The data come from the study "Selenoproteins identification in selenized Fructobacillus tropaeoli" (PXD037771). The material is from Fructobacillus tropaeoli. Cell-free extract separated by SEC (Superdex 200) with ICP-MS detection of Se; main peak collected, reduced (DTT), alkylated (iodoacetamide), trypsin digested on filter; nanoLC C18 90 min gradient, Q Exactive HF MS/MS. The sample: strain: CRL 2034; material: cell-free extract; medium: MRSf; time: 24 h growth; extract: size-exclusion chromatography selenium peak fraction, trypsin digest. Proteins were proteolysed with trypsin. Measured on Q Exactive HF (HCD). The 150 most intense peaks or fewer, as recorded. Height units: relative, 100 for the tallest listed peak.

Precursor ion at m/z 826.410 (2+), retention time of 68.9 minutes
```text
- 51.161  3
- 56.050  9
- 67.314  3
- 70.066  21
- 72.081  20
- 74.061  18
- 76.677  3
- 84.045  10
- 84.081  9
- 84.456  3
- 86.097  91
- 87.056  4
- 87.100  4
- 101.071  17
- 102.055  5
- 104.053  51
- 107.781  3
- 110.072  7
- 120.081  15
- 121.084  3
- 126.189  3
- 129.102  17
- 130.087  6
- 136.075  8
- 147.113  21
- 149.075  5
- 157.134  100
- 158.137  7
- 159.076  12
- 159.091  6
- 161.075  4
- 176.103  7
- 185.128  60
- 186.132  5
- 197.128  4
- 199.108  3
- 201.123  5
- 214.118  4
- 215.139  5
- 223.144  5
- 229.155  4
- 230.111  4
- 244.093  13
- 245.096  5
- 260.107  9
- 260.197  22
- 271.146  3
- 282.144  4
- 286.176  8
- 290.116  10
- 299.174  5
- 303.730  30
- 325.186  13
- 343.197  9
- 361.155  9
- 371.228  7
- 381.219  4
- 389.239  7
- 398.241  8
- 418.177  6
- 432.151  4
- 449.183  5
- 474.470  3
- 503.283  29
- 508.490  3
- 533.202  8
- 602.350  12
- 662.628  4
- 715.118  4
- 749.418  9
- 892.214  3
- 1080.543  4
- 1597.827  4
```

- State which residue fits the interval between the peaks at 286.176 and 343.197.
  The match is glycine (G): gap 57.021, residue mass 57.021.

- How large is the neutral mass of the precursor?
  Evaluating 2 × (m/z − 1.00728) gives 1650.805 Da.

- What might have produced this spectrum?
  AITGMQDWFVNELK
Confidence: confident
Alternative assignments: none found

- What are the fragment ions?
    72.081 V immonium
  74.061 T immonium
  84.045 E-H2O immonium
  84.081 K-NH3 immonium
  86.097 L/I immonium
  87.056 N immonium
  87.100 L/I immonium isotope
  101.071 Q immonium
  102.055 E immonium
  104.053 M immonium
  120.081 F immonium
  121.084 F immonium isotope
  129.102 y1-H2O
  130.087 y1-NH3
  147.113 y1
  157.134 a2
  158.137 a2 isotope
  159.076 internal TG
  159.091 W immonium
  185.128 b2
  186.132 b2 isotope
  197.128 internal IT-H2O
  214.118 internal VN
  215.139 internal IT
  244.093 internal QD
  245.096 internal QD isotope
  260.107 internal MQ
  260.197 y2
  286.176 b3
  290.116 internal TGM
  325.186 b4-H2O
  343.197 b4
  371.228 y3-H2O
  389.239 y3
  418.177 internal TGMQ
  432.151 internal GMQD
  449.183 internal DWF
  503.283 y4
  602.350 y5
  749.418 y6

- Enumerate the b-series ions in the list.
  b2, b3 and b4.